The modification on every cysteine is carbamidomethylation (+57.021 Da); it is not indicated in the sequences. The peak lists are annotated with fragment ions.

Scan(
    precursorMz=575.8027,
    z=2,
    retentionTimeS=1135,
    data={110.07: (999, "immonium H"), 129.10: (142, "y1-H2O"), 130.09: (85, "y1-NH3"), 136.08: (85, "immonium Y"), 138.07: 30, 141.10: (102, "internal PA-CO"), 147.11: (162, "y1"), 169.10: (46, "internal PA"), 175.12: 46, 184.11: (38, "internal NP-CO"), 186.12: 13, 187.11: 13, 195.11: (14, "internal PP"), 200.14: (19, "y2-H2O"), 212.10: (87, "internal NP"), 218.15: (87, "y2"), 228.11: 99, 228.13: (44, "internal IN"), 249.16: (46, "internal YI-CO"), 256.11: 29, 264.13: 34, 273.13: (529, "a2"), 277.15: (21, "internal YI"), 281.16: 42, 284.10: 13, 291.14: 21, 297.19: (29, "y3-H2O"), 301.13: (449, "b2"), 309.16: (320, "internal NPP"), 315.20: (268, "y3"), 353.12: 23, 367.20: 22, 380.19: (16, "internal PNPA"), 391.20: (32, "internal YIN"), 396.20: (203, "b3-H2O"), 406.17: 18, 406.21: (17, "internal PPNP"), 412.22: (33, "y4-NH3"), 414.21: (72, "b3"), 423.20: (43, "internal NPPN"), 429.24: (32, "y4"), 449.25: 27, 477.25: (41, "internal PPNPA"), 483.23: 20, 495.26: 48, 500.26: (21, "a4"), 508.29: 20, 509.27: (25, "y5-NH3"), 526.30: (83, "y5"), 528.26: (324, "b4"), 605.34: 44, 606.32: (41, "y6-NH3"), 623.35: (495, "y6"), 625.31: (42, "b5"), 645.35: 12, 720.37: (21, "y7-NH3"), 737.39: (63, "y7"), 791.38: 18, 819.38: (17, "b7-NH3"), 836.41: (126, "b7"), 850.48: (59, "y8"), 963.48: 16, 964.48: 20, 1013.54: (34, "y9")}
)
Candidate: HYINPPNPAK
Chance of being right: 99%
Alternatives: none close
PTMs: none
Elemental formula: C53H79N15O14
Theoretical neutral mass: 1149.5931 Da
Precursor error: -1.9 ppm
Share of listed intensity explained: 90%
Source protein: mRNA export factor RAE1 (RAE1, P78406)
Measured neutral mass: 1149.591 Da
Order not shown by the fragments: none

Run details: Derived from Homo sapiens. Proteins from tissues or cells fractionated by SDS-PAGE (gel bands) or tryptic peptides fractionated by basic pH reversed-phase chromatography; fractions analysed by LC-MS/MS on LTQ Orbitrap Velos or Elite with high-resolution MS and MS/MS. Acquired with HCD fragmentation.